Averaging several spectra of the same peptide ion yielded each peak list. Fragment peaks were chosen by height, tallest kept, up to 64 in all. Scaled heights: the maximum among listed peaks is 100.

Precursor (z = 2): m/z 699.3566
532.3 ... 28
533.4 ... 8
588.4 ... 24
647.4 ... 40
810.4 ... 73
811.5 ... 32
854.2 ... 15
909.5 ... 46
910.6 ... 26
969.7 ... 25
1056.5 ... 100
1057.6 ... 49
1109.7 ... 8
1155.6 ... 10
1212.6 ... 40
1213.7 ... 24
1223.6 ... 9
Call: GKGVFVYDIEDR - 0.99
Intensity explained: 92%
Cleavages seen: 8 of 11
From protein: Ornithine aminotransferase (OAT, Q6LFH8)
Fragment ions: y_4 (532.3) | y_4 13C (533.4) | b_6 (588.4) | y_5 (647.4) | y_6 (810.4) | y_6 13C (811.5) | y_7 (909.5) | y_7 13C (910.6) | y_8 (1056.5) | y_8 13C (1057.6) | y_9 (1155.6) | y_10 (1212.6) | y_10 13C (1213.7) | b_11 (1223.6)

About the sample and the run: Taxonomy: Plasmodium falciparum. Fragmented by CID. MS2 resolution: low (0.5 m/z tolerance).